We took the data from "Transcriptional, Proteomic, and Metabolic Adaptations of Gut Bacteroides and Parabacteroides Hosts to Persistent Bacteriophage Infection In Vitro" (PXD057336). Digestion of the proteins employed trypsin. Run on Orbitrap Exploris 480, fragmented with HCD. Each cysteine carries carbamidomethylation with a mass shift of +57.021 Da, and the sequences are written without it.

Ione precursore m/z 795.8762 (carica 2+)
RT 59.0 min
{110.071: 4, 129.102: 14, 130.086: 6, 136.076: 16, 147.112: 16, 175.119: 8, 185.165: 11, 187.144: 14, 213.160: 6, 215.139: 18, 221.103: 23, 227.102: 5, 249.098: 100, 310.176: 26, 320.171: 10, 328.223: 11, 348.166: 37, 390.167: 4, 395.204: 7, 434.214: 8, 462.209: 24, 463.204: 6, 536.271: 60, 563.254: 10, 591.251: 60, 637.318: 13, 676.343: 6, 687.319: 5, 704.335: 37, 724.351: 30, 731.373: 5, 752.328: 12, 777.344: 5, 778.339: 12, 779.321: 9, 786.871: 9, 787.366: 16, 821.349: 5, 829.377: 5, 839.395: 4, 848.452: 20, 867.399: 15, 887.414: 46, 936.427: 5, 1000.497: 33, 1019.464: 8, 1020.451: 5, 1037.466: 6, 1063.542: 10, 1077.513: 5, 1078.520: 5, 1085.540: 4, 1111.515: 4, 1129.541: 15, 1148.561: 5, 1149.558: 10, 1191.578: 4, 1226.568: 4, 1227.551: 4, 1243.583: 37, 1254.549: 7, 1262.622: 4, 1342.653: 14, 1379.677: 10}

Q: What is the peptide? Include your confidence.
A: [Gln->pyro-Glu]-QHVNELYSTPEYK
Estimated probability: 0.99
Runners-up: -

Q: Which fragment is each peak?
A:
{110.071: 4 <immonium H>, 129.102: 14 <y1-H2O>, 130.086: 6 <y1-NH3>, 136.076: 16 <immonium Y>, 147.112: 16 <y1>, 175.119: 8 <?>, 185.165: 11 <?>, 187.144: 14 <?>, 213.160: 6 <?>, 215.139: 18 <?>, 221.103: 23 <a2>, 227.102: 5 <PE internal>, 249.098: 100 <b2>, 310.176: 26 <y2>, 320.171: 10 <a3>, 328.223: 11 <?>, 348.166: 37 <b3>, 390.167: 4 <PEY internal>, 395.204: 7 <?>, 434.214: 8 <a4>, 462.209: 24 <b4>, 463.204: 6 <?>, 536.271: 60 <y4>, 563.254: 10 <a5>, 591.251: 60 <b5>, 637.318: 13 <y5>, 676.343: 6 <a6>, 687.319: 5 <?>, 704.335: 37 <b6>, 724.351: 30 <y6>, 731.373: 5 <?>, 752.328: 12 <?>, 777.344: 5 <?>, 778.339: 12 <?>, 779.321: 9 <?>, 786.871: 9 <prec-H2O^2+>, 787.366: 16 <prec-NH3^2+>, 821.349: 5 <?>, 829.377: 5 <?>, 839.395: 4 <?>, 848.452: 20 <?>, 867.399: 15 <b7>, 887.414: 46 <y7>, 936.427: 5 <b8-H2O>, 1000.497: 33 <y8>, 1019.464: 8 <?>, 1020.451: 5 <?>, 1037.466: 6 <b9-H2O>, 1063.542: 10 <?>, 1077.513: 5 <?>, 1078.520: 5 <?>, 1085.540: 4 <?>, 1111.515: 4 <?>, 1129.541: 15 <y9>, 1148.561: 5 <?>, 1149.558: 10 <?>, 1191.578: 4 <?>, 1226.568: 4 <?>, 1227.551: 4 <?>, 1243.583: 37 <y10>, 1254.549: 7 <?>, 1262.622: 4 <?>, 1342.653: 14 <y11>, 1379.677: 10 <?>}

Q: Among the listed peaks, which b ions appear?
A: b2, b3, b4, b5, b6 and b7.